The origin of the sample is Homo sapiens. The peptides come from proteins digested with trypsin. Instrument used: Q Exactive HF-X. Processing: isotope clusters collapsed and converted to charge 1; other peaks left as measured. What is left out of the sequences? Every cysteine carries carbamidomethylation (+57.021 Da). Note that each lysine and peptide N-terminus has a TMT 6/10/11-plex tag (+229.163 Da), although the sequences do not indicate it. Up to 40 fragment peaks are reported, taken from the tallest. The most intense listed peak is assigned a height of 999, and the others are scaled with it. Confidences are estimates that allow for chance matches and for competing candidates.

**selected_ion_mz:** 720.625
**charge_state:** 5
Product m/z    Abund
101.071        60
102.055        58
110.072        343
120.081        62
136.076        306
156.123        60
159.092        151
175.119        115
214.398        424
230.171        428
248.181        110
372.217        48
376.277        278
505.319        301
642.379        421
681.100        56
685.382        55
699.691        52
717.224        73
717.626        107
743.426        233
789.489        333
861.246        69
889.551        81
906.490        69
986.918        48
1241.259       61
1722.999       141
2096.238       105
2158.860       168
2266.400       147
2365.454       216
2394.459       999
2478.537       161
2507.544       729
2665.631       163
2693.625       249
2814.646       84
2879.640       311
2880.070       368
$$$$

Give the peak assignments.
imm. Q: 101.071
imm. E: 102.055
imm. H: 110.072
imm. Y: 136.076
imm. W: 159.092
tag ion: 230.171
y4²⁺: 372.217
y1: 376.277
y2: 505.319
y3: 642.379
b10³⁺: 681.100
prec-NH3⁵⁺: 717.224
y4: 743.426
b3: 789.489
y5: 906.490
b12: 2266.400
b13: 2394.459
b14: 2507.544
a15: 2665.631
b15: 2693.625

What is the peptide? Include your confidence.
KSDIPEKPKTPQQLWYTHEK - 99%